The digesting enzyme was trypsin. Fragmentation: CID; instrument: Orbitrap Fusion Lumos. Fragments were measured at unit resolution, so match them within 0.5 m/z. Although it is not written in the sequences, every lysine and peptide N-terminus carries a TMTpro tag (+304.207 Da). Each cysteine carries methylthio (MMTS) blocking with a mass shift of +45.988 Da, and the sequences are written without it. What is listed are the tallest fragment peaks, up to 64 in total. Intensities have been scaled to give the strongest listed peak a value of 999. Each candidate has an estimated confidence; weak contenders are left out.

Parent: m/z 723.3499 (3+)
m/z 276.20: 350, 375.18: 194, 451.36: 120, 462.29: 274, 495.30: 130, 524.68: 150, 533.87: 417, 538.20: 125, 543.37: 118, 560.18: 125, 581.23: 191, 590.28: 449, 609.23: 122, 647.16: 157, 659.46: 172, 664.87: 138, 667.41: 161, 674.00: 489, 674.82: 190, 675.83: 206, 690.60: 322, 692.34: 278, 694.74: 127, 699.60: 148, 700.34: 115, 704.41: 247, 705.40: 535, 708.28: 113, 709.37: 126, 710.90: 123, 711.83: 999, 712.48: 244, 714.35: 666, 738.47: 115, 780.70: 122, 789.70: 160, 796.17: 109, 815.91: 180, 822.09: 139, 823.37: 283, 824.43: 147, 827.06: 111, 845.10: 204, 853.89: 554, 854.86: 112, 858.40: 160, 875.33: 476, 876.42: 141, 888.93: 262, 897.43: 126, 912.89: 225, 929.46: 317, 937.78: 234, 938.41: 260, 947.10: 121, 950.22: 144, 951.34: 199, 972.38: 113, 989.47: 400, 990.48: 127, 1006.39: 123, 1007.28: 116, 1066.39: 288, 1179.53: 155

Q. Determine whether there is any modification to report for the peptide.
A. No modification to report.

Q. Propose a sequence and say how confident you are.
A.
1. SQGDMQDLNGNNQSVTR (0.99)

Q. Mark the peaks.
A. 853.89 [b13^2+], 875.33 [y8], 590.28 [y5], 533.87 [b7^2+], 989.47 [y9], 276.20 [y2], 1066.39 [b7], 823.37 [b5], 692.34 [b4], 462.29 [y4], 888.93 [y16^2+], 704.41 [y6], 675.83 [b10^2+], 951.34 [b6], 375.18 [y3], 581.23 [b8-18^2+], 858.40 [y8-17], 1179.53 [b8], 824.43 [b5 isotope], 876.42 [y8 isotope], 495.30 [y9^2+], 990.48 [y9 isotope], 897.43 [b14^2+], 609.23 [y11^2+], 947.10 [b15^2+], 972.38 [y9-17]

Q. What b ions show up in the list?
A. b4, b5, b6, b7, b8, b10, b13, b14 and b15.

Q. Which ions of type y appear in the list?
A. y2, y3, y4, y5, y6, y8, y9, y11 and y16.

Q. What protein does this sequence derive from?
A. Signal transducer and activator of transcription 3 (STAT3, P40763), residues 181 to 197.